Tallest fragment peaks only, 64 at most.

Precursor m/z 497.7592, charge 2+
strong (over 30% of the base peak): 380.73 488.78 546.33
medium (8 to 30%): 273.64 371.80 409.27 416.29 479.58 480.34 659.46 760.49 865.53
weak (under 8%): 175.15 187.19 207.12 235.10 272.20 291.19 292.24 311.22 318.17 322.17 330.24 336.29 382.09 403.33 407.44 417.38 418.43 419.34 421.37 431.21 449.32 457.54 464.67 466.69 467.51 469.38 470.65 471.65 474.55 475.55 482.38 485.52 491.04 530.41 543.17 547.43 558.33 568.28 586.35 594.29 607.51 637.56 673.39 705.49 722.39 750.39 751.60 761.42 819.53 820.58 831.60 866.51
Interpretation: YATIHSFR, probability 0.99
Elemental formula: C46H67N13O12; Calculated monoisotopic mass: 993.5032 Da; Mass error: +0.6 ppm; Share of listed intensity explained: 76%; Backbone bonds with an ion: 6 of 7; Taxon: Bacillus subtilis; Observed mass: 993.504 Da; Order not shown by the fragments: F7-R8
Fragment annotation: [(488.78, "precursor-H2O²⁺"), (546.33, "y4"), (380.73, "y6²⁺"), (760.49, "y6"), (409.27, "y3"), (371.80, "y6-H2O²⁺"), (659.46, "y5"), (273.64, "y4²⁺"), (416.29, "y7²⁺"), (336.29, "b3"), (586.35, "b5"), (318.17, "b3-H2O"), (235.10, "b2"), (431.21, "b4-H2O"), (207.12, "a2"), (330.24, "y5²⁺"), (322.17, "y2"), (568.28, "b5-H2O"), (558.33, "a5"), (547.43, "y4+i"), (673.39, "b6"), (421.37, "a4"), (761.42, "y6+i")]

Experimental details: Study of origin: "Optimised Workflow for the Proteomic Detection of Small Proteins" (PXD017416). The sample was obtained from Bacillus subtilis subsp. subtilis str. 168. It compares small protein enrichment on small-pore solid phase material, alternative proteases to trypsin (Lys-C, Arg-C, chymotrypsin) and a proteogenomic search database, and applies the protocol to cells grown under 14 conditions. The sample: strain: 168 trp+; material: cells; extract: trypsin digest; method: LTQ Orbitrap Elite, CID. The protease here was trypsin. The technique used to fragment the peptides was CID. MS2 resolution: low (0.5 m/z tolerance).